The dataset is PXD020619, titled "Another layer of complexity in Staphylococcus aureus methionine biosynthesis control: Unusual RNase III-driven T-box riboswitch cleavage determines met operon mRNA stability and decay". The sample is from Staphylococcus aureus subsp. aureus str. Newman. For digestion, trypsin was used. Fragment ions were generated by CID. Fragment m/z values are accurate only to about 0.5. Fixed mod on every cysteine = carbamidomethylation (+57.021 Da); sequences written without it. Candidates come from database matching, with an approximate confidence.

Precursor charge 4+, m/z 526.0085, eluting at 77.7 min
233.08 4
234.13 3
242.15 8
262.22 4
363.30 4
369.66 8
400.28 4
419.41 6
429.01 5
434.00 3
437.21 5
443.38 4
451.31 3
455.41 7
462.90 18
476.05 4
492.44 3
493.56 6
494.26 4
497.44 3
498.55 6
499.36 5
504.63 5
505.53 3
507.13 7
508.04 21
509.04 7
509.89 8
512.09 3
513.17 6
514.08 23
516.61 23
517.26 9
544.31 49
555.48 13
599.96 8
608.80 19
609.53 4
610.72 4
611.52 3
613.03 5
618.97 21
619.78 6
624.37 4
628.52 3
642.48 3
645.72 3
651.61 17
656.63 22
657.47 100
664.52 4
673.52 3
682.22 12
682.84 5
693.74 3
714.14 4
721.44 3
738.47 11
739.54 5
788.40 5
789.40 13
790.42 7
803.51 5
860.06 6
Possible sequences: {"MDK(+8)LGANFEYSVSTLHDR(+10)": "99%"}
PTMs: a heavy SILAC label on K3 and a heavy SILAC label on R18 | Elemental formula: C78[13C]12H139N19[15N]6O30S | Theoretical neutral mass: 2100.0065 Da | Explained intensity: 45% | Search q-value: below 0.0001 | Source protein: Elongation factor G (fusA, A6QEJ9) | Location: 137-154 | Protein's organism: Staphylococcus aureus | Precursor neutral mass: 2100.005 Da
Fragment matches:
b7++ or y6++: 369.66
y3+: 437.21
y8++: 462.90
b9++: 508.04
y13+++: 517.26
y9++: 544.31
y10++: 608.80
b6+: 624.37
y5+ or y17-H2O+++: 651.61
y17+++: 657.47
y11++ or b12++: 682.22
y6+ or b7+: 738.47